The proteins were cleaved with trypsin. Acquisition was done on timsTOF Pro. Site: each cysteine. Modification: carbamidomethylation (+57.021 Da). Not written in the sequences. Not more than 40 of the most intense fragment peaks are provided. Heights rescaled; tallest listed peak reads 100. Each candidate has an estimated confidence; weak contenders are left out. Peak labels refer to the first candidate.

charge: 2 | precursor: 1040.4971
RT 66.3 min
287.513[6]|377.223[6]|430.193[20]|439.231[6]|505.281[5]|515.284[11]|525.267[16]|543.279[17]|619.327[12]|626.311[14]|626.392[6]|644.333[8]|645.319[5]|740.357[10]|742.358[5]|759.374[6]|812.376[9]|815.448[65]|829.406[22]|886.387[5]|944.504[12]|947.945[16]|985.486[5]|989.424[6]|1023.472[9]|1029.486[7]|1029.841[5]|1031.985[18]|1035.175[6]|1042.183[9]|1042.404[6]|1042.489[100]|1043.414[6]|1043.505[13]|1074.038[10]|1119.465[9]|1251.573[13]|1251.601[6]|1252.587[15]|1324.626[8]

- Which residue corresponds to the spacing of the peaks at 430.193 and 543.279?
  Observed 113.086, residue mass 113.084, matched to leucine or isoleucine (L/I).

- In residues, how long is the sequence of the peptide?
  The peptide is 18 residues long.

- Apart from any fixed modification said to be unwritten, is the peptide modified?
  None to report.

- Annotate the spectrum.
  m/z 377.223: y3+ +MVK
m/z 505.281: y4+ +Q
m/z 619.327: y5+ +N
m/z 815.448: y7+ +PV
m/z 944.504: y8+ +E
m/z 1251.573: y10+ +CF
m/z 430.193: b4+
m/z 543.279: b5+ +I
m/z 644.333: b6+ +T
m/z 829.406: b8+ +NA
m/z 989.424: b9+ +C
m/z 525.267: b5-H2O+
m/z 626.311: b6-H2O+
m/z 740.357: b7-H2O+
m/z 812.376: b8-NH3+
m/z 1119.465: b10-NH3+
m/z 515.284: a5+
m/z 1031.985: precursor-NH3++
m/z 439.231: PVNQ internal
m/z 1252.587: y10+ isotope

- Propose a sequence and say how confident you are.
  SVQDITNACFEPVNQMVK
Estimated probability: 99%